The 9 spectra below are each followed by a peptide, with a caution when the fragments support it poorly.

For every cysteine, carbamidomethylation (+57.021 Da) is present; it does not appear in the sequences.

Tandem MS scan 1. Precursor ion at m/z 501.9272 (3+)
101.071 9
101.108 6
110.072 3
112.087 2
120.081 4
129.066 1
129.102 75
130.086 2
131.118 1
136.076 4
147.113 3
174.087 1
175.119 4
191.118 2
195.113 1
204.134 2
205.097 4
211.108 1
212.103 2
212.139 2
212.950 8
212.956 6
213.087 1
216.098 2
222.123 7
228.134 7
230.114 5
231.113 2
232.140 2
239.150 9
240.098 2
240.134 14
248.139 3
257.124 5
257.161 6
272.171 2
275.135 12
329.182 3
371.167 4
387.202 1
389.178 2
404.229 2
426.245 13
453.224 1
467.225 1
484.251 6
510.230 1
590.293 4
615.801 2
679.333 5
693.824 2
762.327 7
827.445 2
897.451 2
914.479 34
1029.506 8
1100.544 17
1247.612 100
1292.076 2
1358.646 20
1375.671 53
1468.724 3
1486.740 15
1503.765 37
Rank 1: KQFADSGSTRPGPR
Confidence: confident, 99%
Formula: C63H102N22O21
Order taken from the database: G7-R10, P11-G12
What each peak is: 101.071 [Imm-Q]; 101.108 [a1]; 112.087 [Imm-R-NH3]; 120.081 [b2-H2O^2]; 175.119 [y1]; 239.150 [b2-H2O]; 240.134 [b2-NH3]; 257.161 [b2]; 272.171 [y2]; 387.202 [b3-NH3]; 404.229 [b3]; 426.245 [y4]; 590.293 [b5]; 615.801 [y12-NH3^2]; 679.333 [y13-H2O^2]; 827.445 [y8]; 897.451 [y9-NH3]; 914.479 [y9]; 1029.506 [y10]; 1100.544 [y11]; 1247.612 [y12]; 1358.646 [y13-NH3]; 1375.671 [y13]; 1503.765 [prec]

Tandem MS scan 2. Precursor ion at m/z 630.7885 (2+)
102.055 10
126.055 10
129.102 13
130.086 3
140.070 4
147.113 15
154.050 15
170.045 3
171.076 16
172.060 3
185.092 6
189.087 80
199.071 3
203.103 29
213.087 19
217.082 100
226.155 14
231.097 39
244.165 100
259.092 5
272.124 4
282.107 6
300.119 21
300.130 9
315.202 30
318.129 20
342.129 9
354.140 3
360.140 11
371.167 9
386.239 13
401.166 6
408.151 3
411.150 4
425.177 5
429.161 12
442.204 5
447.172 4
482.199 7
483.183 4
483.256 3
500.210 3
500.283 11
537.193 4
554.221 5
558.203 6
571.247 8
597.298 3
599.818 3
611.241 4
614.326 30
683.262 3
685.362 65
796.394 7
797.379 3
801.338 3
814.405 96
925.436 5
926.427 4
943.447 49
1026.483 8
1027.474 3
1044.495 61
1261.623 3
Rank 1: SETEEANNAAPK
Confidence: confident, 99%
Formula: C50H81N15O23
Order taken from the database: S1-E2
What each peak is: 102.055 [Imm-E]; 129.102 [y1-H2O]; 130.086 [y1-NH3]; 147.113 [y1]; 189.087 [a2]; 199.071 [b2-H2O]; 203.103 [internal ET-CO]; 213.087 [internal ET-H2O]; 217.082 [b2]; 226.155 [y2-H2O]; 231.097 [internal ET]; 244.165 [y2]; 259.092 [internal EE]; 300.119 [b3-H2O]; 300.130 [internal ANN]; 315.202 [y3]; 318.129 [b3]; 342.129 [internal ETE-H2O]; 360.140 [internal ETE]; 371.167 [internal ANNA]; 386.239 [y4]; 429.161 [b4-H2O]; 447.172 [b4]; 483.256 [y5-NH3]; 500.283 [y5]; 558.203 [b5-H2O]; 597.298 [y6-NH3]; 614.326 [y6]; 685.362 [y7]; 796.394 [y8-H2O]; 797.379 [y8-NH3]; 814.405 [y8]; 925.436 [y9-H2O]; 926.427 [y9-NH3]; 943.447 [y9]; 1026.483 [y10-H2O]; 1027.474 [y10-NH3]; 1044.495 [y10]

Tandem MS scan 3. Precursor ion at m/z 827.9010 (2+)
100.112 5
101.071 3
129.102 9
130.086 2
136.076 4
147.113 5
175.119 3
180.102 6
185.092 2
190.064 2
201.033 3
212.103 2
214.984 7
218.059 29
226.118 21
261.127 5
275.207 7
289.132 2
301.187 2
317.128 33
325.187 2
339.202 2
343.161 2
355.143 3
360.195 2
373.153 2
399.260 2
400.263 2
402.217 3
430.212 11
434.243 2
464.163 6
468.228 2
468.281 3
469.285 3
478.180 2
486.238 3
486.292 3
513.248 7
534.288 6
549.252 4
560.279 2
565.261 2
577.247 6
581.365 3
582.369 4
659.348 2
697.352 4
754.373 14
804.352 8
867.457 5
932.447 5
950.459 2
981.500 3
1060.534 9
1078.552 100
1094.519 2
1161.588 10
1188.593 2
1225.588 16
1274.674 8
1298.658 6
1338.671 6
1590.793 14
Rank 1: GCVLM[Oxidation]PNIGYGSDKK
Confidence: confident, 99%
Formula: C70H115N19O23S2
Order taken from the database: G1-C2, G11-D13
What each peak is: 129.102 [y1-H2O]; 130.086 [y1-NH3]; 136.076 [Imm-Y]; 147.113 [y1]; 190.064 [a2]; 212.103 [internal PN]; 218.059 [b2]; 261.127 [internal LM[Oxidation]]; 275.207 [y2]; 289.132 [a3]; 317.128 [b3]; 325.187 [internal PNI]; 360.195 [internal VLM[Oxidation]]; 402.217 [a4]; 430.212 [b4]; 513.248 [b5-CH4SO]; 534.288 [y5]; 549.252 [a5]; 577.247 [b5]; 697.352 [y6]; 754.373 [y7]; 867.457 [y8]; 981.500 [y9]; 1060.534 [y10-H2O]; 1078.552 [y10]; 1161.588 [y11-CH4SO]; 1225.588 [y11]; 1274.674 [y12-CH4SO]; 1338.671 [y12]

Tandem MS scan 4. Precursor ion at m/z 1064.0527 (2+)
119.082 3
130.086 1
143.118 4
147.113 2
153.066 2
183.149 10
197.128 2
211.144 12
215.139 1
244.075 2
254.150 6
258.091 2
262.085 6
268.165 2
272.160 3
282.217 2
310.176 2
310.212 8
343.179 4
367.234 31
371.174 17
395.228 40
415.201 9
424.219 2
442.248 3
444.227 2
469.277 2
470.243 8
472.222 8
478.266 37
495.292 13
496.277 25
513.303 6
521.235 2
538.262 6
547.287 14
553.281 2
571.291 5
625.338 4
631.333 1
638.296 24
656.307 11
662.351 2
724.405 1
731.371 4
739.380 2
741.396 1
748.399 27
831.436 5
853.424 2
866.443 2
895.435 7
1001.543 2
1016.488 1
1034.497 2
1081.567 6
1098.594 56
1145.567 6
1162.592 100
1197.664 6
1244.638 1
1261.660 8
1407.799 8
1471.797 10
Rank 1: [Gln->pyro-Glu]-QIGITCPIVPGIM[Oxidation]PINNYK
Confidence: tentative, 50%
Alternatives: [Gln->pyro-Glu]-QLGITCPIVPGIM[Oxidation]PINNYK, tentative, 50%
What each peak is for the first candidate: 130.086 [y1-NH3]; 147.113 [y1]; 183.149 [internal PI-CO]; 197.128 [a2]; 211.144 [internal PI]; 215.139 [internal IT]; 244.075 [internal TC-H2O]; 254.150 [a3]; 258.091 [internal CP]; 262.085 [internal TC]; 268.165 [internal PGI]; 272.160 [internal GIT]; 310.176 [y2]; 310.212 [internal PIV]; 367.234 [a4]; 371.174 [internal CPI]; 395.228 [b4]; 415.201 [internal PGIM[Oxidation]]; 424.219 [y3]; 470.243 [internal CPIV]; 472.222 [internal ITCP]; 478.266 [b5-H2O]; 496.277 [b5]; 521.235 [y4-NH3]; 538.262 [y4]; 625.338 [internal PGIM[Oxidation]PI]; 631.333 [y11^2]; 638.296 [b6-H2O]; 656.307 [b6]; 731.371 [y6-NH3]; 748.399 [y6]; 831.436 [y7-CH4SO]; 866.443 [b8]; 895.435 [y7]; 1001.543 [y9-CH4SO]; 1098.594 [y10-CH4SO]; 1145.567 [y10-NH3]; 1162.592 [y10]; 1197.664 [y11-CH4SO]; 1244.638 [y11-NH3]; 1261.660 [y11]; 1407.799 [y13-CH4SO]; 1471.797 [y13]

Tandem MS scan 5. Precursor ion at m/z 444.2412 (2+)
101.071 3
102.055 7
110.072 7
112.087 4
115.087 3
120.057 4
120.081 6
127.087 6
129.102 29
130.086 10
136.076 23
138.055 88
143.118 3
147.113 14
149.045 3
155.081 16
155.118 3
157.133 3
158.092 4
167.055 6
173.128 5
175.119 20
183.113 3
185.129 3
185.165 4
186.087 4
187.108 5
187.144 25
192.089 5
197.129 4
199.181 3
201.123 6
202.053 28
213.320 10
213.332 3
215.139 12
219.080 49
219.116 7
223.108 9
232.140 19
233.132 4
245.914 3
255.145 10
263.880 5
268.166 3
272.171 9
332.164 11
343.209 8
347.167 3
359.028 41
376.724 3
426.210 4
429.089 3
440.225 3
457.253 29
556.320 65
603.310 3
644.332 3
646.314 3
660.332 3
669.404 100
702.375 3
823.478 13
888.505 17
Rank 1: AM[Oxidation]IVNAPR
Confidence: confident, 99%
Formula: C37H66N12O11S
Order taken from the database: A1-M2
What each peak is: 112.087 [Imm-R-NH3]; 155.081 [b2-CH4SO]; 158.092 [y1-NH3]; 175.119 [y1]; 219.080 [b2]; 255.145 [y2-NH3]; 268.166 [b3-CH4SO]; 272.171 [y2]; 332.164 [b3]; 343.209 [y3]; 440.225 [y4-NH3]; 457.253 [y4]; 556.320 [y5]; 669.404 [y6]

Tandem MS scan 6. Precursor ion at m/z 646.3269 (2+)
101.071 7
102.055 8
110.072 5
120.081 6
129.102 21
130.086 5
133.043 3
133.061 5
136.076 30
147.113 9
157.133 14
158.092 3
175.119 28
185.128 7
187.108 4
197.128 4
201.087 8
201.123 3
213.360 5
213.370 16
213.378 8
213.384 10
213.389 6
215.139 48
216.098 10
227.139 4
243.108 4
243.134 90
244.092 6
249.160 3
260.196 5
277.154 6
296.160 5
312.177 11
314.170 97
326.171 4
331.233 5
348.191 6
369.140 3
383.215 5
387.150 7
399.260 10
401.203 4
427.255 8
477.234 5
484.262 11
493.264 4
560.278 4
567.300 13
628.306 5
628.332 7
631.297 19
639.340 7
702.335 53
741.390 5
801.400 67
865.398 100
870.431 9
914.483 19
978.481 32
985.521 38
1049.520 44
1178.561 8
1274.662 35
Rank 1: LEALYAM[Oxidation]TAHR
Confidence: confident, 99%
Formula: C56H90N16O17S
Order taken from the database: none
What each peak is: 102.055 [Imm-E]; 110.072 [Imm-H]; 136.076 [Imm-Y]; 157.133 [internal AL-CO]; 158.092 [y1-NH3]; 175.119 [y1]; 185.128 [internal AL]; 201.087 [internal EA]; 215.139 [a2]; 243.134 [b2]; 249.160 [internal LY-CO]; 277.154 [internal LY]; 296.160 [b3-H2O]; 312.177 [y2]; 314.170 [b3]; 348.191 [internal ALY]; 383.215 [y3]; 399.260 [a4]; 427.255 [b4]; 477.234 [internal EALY]; 484.262 [y4]; 567.300 [y5-CH4SO]; 631.297 [y5]; 702.335 [y6]; 801.400 [y7-CH4SO]; 865.398 [y7]; 914.483 [y8-CH4SO]; 978.481 [y8]; 985.521 [y9-CH4SO]; 1049.520 [y9]; 1178.561 [y10]

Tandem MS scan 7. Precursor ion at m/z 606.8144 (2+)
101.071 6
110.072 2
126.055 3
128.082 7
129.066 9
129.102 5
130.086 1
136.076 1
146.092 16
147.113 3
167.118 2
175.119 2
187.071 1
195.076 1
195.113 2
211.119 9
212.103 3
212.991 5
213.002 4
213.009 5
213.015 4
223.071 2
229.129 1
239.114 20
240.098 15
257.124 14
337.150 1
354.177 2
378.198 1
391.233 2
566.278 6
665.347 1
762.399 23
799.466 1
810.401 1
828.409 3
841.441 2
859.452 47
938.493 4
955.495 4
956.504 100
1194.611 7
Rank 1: QQPPPVSTSGSK
Confidence: confident, 99%
Formula: C51H85N15O19
Order taken from the database: S7-T8, S9-S11
What each peak is: 101.071 [a1]; 129.102 [y1-H2O]; 130.086 [y1-NH3]; 147.113 [y1]; 167.118 [internal PP-CO]; 195.113 [internal PP]; 229.129 [a2]; 239.114 [b2-H2O]; 240.098 [b2-NH3]; 257.124 [b2]; 337.150 [b3-NH3]; 354.177 [b3]; 378.198 [y4]; 391.233 [internal PPPV]; 566.278 [y6]; 665.347 [y7]; 762.399 [y8]; 841.441 [y9-H2O]; 859.452 [y9]; 938.493 [y10-H2O]; 956.504 [y10]

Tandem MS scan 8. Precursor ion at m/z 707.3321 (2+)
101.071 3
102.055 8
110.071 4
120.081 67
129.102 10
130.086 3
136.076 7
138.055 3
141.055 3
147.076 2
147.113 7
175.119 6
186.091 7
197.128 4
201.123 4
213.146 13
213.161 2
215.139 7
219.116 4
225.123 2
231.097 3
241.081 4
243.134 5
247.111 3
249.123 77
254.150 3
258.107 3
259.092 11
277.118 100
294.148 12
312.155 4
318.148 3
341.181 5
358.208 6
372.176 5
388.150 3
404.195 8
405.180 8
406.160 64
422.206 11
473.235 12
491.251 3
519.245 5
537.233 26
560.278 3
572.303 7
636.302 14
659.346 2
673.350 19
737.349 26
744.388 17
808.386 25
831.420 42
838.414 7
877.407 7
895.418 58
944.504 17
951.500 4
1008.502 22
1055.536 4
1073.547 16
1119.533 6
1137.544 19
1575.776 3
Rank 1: FEELSATVDQM[Oxidation]K
Confidence: confident, 99%
Formula: C60H96N14O23S
Order taken from the database: F1-E2
What each peak is: 101.071 [Imm-Q]; 102.055 [Imm-E]; 120.081 [Imm-F]; 129.102 [y1-H2O]; 130.086 [y1-NH3]; 147.113 [y1]; 201.123 [internal LS]; 215.139 [internal EL-CO]; 225.123 [internal EL-H2O]; 231.097 [internal EE-CO]; 241.081 [internal EE-H2O]; 243.134 [internal EL]; 249.123 [a2]; 259.092 [internal EE]; 277.118 [b2]; 294.148 [y2]; 358.208 [y3-CH4SO]; 372.176 [internal EEL]; 388.150 [b3-H2O]; 404.195 [y3-H2O]; 405.180 [y3-NH3]; 406.160 [b3]; 422.206 [y3]; 473.235 [y4-CH4SO]; 491.251 [a4]; 519.245 [b4]; 537.233 [y4]; 572.303 [y5-CH4SO]; 636.302 [y5]; 673.350 [y6-CH4SO]; 737.349 [y6]; 744.388 [y7-CH4SO]; 808.386 [y7]; 831.420 [y8-CH4SO]; 877.407 [y8-H2O]; 895.418 [y8]; 944.504 [y9-CH4SO]; 1008.502 [y9]; 1073.547 [y10-CH4SO]; 1119.533 [y10-H2O]; 1137.544 [y10]

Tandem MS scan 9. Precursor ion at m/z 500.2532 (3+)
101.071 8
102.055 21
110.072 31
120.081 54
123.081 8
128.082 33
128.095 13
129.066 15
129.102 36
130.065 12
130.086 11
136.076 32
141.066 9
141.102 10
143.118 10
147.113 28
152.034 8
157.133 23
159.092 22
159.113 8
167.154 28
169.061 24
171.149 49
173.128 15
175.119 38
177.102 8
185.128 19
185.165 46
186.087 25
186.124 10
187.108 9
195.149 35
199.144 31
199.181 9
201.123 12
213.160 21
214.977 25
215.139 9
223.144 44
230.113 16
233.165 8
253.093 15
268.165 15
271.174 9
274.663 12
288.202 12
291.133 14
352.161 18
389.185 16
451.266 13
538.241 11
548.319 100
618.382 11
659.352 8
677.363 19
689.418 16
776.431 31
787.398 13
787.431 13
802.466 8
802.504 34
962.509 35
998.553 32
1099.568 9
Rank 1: GQVDHWVEPYIR
Confidence: confident, 99%
Formula: C69H99N19O19
Order taken from the database: G1-Q2, V3-D4
What each peak is: 101.071 [Imm-Q]; 102.055 [Imm-E]; 110.072 [Imm-H]; 136.076 [Imm-Y]; 159.092 [Imm-W]; 169.061 [b2-NH3]; 175.119 [y1]; 186.087 [b2]; 271.174 [y2-NH3]; 274.663 [y4^2]; 288.202 [y2]; 352.161 [internal VDH]; 451.266 [y3]; 538.241 [internal VDHW]; 548.319 [y4]; 659.352 [y5-H2O]; 677.363 [y5]; 776.431 [y6]; 962.509 [y7]; 1099.568 [y8]

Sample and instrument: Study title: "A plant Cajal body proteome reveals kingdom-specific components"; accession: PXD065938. Species: Nicotiana benthamiana. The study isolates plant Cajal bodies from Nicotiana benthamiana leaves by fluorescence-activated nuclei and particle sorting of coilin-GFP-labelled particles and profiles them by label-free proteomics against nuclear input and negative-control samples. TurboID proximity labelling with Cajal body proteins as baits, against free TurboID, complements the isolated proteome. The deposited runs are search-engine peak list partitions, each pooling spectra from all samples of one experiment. Digestion enzyme: trypsin. These are deconvoluted peaks, so an ion of higher charge, the precursor included, can appear at its 1+ m/z.